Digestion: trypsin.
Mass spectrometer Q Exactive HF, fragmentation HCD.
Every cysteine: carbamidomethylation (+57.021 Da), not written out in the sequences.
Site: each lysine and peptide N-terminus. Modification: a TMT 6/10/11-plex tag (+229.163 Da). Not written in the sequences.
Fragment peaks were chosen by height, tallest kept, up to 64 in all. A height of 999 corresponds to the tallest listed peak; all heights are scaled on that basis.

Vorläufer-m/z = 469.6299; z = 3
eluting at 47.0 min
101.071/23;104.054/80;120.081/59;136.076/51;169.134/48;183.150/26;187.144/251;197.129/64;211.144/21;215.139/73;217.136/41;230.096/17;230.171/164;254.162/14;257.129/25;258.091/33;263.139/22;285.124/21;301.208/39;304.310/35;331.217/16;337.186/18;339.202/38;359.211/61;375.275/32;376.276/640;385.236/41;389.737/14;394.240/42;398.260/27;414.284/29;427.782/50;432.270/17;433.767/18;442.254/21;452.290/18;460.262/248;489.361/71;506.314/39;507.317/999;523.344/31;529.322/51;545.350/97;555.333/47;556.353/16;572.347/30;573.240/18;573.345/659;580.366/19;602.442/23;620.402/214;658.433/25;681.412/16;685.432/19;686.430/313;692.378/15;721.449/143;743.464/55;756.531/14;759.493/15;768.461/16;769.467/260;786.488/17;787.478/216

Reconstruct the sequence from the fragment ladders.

A precursor at m/z 469.6299 with charge 3+ means a neutral mass of 1405.868 Da.

y ions, from the C-terminus, starting at water plus a proton (19.018):
y1 376.276: +357.258 = K(+229.16)
y2 507.317: +131.041 = M
y3 620.402: +113.085 = L/I
y4 721.449: +101.047 = T
From the final y ion to the whole peptide (MH+): 685.43 = a stretch of undetermined residues

In the b series, reading runs from the N-terminus and begins at a proton (1.007):
b1 359.211: +358.204 = E with the terminal +229.16
b2 460.262: +101.051 = T
b3 573.345: +113.083 = L/I
b4 686.430: +113.085 = L/I
b5 787.478: +101.048 = T
From the last b ion to the whole peptide (MH+ - H2O): 601.39 = a stretch of undetermined residues

Peptide: ETLITIMK | calculated mass: 1405.862 Da. Caveat: nothing in these steps tells L from I.

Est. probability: 99%
Marked peaks: 104.054 Imm-M, 187.144 internal TL-CO, 197.129 internal TL-H2O, 215.139 internal TL, 230.171 cleaved tag, 254.162 y2^2, 331.217 a1, 359.211 b1, 376.276 y1, 432.270 a2, 442.254 b2-H2O, 460.262 b2, 507.317 y2, 545.350 a3, 555.333 b3-H2O, 573.345 b3, 620.402 y3, 658.433 a4, 686.430 b4, 721.449 y4, 769.467 b5-H2O, 787.478 b5